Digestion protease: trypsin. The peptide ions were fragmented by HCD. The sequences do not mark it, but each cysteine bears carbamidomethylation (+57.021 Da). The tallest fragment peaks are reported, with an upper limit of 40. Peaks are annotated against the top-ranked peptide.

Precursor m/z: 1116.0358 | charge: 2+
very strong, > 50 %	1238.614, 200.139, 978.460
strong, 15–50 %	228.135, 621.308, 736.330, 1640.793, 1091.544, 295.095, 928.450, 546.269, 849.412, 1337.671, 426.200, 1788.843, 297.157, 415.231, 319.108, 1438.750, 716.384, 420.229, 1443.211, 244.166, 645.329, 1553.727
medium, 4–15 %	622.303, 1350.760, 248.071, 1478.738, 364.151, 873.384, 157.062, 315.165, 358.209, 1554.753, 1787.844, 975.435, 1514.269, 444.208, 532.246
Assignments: y(3) +CIK at 420.229, y(5) +SN at 621.308, y(6) +D at 736.330, y(7) +I at 849.412, y(8) +E at 978.460, y(9) +I at 1091.544, y(9) 2+ at 546.269, y(10) +F at 1238.614, y(11) +V at 1337.671, y(12) +T at 1438.750, y(13) +D at 1553.727, y(14) +S at 1640.793, y(15) +F at 1787.844, b(2) +NL at 228.135, b(3) +S at 315.165, b(4) +E at 444.208, b(3)-H2O at 297.157, b(4)-H2O at 426.200, b(9)-H2O at 975.435, a(2) at 200.139, int SEF at 364.151, y(15) isotope at 1788.843
Leading candidate: NLSEFSDTVFIEIDSNCIK, secure
Formula: C97H151N23O35S
Theoretical neutral mass: 2230.0464 Da
Share of listed intensity explained: 71%
Bonds covered: 14 of 18
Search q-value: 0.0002